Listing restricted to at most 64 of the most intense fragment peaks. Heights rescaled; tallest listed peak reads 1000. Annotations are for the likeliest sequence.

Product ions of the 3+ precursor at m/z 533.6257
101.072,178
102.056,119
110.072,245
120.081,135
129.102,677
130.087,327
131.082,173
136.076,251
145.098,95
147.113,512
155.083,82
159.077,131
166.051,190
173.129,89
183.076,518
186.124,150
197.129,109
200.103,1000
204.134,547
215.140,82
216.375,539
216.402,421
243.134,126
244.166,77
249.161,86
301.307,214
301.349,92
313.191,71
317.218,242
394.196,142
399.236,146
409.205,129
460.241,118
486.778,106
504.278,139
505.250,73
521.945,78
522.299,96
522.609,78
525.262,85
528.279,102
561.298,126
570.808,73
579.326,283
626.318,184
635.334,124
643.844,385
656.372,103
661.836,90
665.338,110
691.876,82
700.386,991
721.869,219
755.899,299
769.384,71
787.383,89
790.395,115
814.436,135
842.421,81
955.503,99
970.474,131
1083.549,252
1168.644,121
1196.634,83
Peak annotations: 147.113 [y1 +K]; 204.134 [y2 +G]; 317.218 [y3 +I]; 486.778 [y9++]; 522.299 [y10++ +A]; 579.326 [y11++ +N]; 643.844 [y12++ +E]; 700.386 [y13++ +L]; 200.103 [b2 +AQ]; 313.191 [b3 +L]; 1083.549 [b10]; 129.102 [y1-H2O]; 130.087 [y1-NH3]; 186.124 [y2-H2O]; 570.808 [y11-NH3++]; 635.334 [y12-NH3++]; 691.876 [y13-NH3++]; 755.899 [y14-NH3++]; 183.076 [b2-NH3]; 131.082 [int. AS-CO]; 159.077 [int. AS]; 215.140 [int. LE-CO]; 243.134 [int. LE]; 101.072 [imm(Q)]; 102.056 [imm(E)]
Top candidate: AQLENASRVNAQIGK
Est. probability: 0.99
Modifications: none
Formula: C66H115N23O23
Error: +1.0 ppm
Source protein: Erythrocyte membrane protein band 4.1 like 4b (Epb41l4b, A2ALK6)
Residues: 610-624
Taxon: Mus musculus
Precursor neutral mass: 1597.855 Da
Residues whose order the peaks leave open: A1-Q2, S7-N10, A11-Q12

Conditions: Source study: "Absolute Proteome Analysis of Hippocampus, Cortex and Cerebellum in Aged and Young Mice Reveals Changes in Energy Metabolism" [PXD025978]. The sample under study is from Mus musculus. The sample: strain: C57BL/10J; extract: SDS lysate, MED FASP LysC and trypsin digest. The protease used was trypsin. For these measurements the instrument was Q Exactive HF and fragmentation was done by HCD.